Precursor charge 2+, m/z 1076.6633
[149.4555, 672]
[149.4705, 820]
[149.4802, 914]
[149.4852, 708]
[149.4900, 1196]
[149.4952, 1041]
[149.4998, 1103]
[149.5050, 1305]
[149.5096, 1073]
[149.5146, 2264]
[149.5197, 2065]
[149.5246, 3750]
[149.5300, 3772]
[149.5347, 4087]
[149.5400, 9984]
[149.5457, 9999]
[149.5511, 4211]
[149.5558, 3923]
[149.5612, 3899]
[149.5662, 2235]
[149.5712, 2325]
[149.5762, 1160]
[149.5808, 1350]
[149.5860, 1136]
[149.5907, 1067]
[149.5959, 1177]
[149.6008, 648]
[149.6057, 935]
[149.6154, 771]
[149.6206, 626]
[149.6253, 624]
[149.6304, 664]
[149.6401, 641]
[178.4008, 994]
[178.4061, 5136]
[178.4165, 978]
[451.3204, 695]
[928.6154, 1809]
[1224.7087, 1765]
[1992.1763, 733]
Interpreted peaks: y1 at 451.3204, y6 at 928.6154, b5 at 1224.7087
Peptide matches:
1) [TMTpro]-K[TMTpro]EETQPPVALK[TMTpro] (60%)
2) other (40%)
Precursor neutral mass: 2151.312 Da

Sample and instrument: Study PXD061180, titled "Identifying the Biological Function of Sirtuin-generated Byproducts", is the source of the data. Sample species: Homo sapiens. Sample details: strain: HCT116; material: cell lysate; extract: soluble fraction after 48-58 °C heat gradient; multiplexed treatments: water control, O-acetyl-ADP-ribose, ADP-ribose, nicotinamide, NAD, AMP (1 mM each). Protease for the digest: trypsin. MS2 spectra: HCD, acquired on Orbitrap Fusion Lumos.